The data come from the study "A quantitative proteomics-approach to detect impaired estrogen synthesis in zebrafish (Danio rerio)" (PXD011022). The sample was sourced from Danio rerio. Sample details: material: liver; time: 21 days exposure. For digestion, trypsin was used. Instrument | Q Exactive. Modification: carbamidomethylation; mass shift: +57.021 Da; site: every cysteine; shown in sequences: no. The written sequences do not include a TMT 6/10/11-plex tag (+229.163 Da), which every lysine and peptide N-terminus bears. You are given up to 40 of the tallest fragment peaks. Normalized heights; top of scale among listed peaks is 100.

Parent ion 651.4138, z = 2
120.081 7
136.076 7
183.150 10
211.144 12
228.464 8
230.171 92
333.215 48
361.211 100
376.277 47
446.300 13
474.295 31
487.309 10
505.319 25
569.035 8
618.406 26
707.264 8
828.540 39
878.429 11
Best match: MIPIIEK 99%
Chemical formula: C55[13C]8H110N10[15N]2O14S; Theoretical neutral mass: 1300.8194 Da; Mass error: -4.9 ppm; Intensity explained: 90%; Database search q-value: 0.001; Observed mass: 1300.813 Da; Cleavage: one end was not made by the enzyme
Identified fragments: b1 (361.211), cleaved tag (230.171), a1 (333.215), y1 (376.277), y5 (828.540), b2 (474.295), y3 (618.406), y2 (505.319), a2 (446.300), IP internal (211.144), IP-CO internal (183.150), y2-H2O (487.309)